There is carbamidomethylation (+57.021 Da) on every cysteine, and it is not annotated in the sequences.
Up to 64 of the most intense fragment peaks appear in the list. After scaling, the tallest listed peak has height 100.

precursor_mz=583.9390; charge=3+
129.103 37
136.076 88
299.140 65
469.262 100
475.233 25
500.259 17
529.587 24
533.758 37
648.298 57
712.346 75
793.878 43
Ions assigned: y4 at 500.26; y9++ at 533.76; y11++ at 648.30; y12++ at 712.35; y12+++ at 475.23; y13++ at 793.88; y13+++ at 529.59; a2 at 299.14; Y immonium at 136.08
Assignment: YYKNDGTRHDTHSR
Certainty: 90%
Elemental formula: C73H108N26O25; Monoisotopic mass: 1748.7979 Da; Cleavages seen: 5 of 13; Order taken from the database: N4-D5, G6-D10, T11-R14

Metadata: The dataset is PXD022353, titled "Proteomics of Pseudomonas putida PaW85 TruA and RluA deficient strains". Material from Pseudomonas putida KT2440 was analysed. Protease: trypsin. Mass spectrometer: LTQ Orbitrap XL.